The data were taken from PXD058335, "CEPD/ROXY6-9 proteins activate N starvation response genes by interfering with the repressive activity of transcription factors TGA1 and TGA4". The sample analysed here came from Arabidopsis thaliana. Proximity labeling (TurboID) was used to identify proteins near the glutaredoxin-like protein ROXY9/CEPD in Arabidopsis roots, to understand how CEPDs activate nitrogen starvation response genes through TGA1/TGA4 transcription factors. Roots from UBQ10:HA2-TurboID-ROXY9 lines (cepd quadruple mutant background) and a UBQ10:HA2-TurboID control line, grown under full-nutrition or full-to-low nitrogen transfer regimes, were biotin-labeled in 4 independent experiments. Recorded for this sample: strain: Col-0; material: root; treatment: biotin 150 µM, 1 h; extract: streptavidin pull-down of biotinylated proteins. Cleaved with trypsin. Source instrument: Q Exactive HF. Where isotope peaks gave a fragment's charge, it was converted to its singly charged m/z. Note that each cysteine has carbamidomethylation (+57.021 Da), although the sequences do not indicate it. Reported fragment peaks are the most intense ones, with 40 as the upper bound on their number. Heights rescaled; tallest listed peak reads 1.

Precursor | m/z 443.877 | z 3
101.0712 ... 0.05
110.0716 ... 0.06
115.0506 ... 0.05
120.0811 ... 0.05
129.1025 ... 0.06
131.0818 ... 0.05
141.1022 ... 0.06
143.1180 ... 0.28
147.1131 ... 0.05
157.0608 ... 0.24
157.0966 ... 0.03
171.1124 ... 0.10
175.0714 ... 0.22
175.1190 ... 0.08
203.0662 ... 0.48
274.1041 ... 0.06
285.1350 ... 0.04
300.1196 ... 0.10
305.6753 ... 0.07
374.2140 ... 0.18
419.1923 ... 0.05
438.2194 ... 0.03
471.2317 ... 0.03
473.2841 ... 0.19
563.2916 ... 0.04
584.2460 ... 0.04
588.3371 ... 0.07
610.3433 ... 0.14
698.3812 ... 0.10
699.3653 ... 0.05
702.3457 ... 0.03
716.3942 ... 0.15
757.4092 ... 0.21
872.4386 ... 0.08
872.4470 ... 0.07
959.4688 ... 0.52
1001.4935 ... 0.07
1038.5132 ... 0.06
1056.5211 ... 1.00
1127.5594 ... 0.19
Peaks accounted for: 175.1190 -> y1 | 374.2140 -> y3 | 473.2841 -> y4 | 610.3433 -> y5 | 305.6753 -> y5^2 | 757.4092 -> y6 | 872.4386 -> y7 | 959.4688 -> y8 | 1056.5211 -> y9 | 1127.5594 -> y10 | 203.0662 -> b2 | 274.1041 -> b3 | 471.2317 -> y8-H2O^2 | 1038.5132 -> y9-H2O | 175.0714 -> a2 | 143.1180 -> int. VA-CO | 171.1124 -> int. VA | 285.1350 -> int. FH | 300.1196 -> int. PSD | 584.2460 -> int. PSDFH | 101.0712 -> immonium Q | 110.0716 -> immonium H | 120.0811 -> immonium F
Candidate: SDAPSDFHVAQR (confidence 99%)
Calculated mass: 1328.6109 Da
Explained intensity: 78%
Bonds covered: 9 of 11
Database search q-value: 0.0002
Observed mass: 1328.609 Da
Stretches of unproven order: S1-D2, A10-Q11